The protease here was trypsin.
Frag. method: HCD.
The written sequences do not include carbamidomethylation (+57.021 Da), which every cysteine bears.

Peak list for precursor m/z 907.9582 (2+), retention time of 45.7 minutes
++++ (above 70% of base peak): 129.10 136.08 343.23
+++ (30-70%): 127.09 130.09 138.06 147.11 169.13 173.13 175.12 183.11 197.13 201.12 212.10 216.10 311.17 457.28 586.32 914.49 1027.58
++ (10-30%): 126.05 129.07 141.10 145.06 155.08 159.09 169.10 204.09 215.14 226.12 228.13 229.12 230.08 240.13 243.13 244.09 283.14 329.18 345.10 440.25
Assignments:
147.11  y(1)
343.23  y(3)
457.28  y(4)
586.32  y(5)
914.49  y(8)
1027.58  y(9)
201.12  b(2)
129.10  y(1)-H2O
130.09  y(1)-NH3
440.25  y(4)-NH3
183.11  b(2)-H2O
240.13  b(3)-H2O
173.13  a(2)
311.17  int(NPV)
329.18  int(ISQ)
345.10  int(DDN)
Leading candidate: LSGSDDNVISQIENPVK
Est. probability: 90%
Competing matches: nothing close
Mods: none
Elemental formula: C76H127N21O30
Calculated mass: 1813.9058 Da
Mass error: -2.2 ppm
Share of listed intensity explained: 48%
Bond coverage: 7 of 16
Observed mass: 1813.902 Da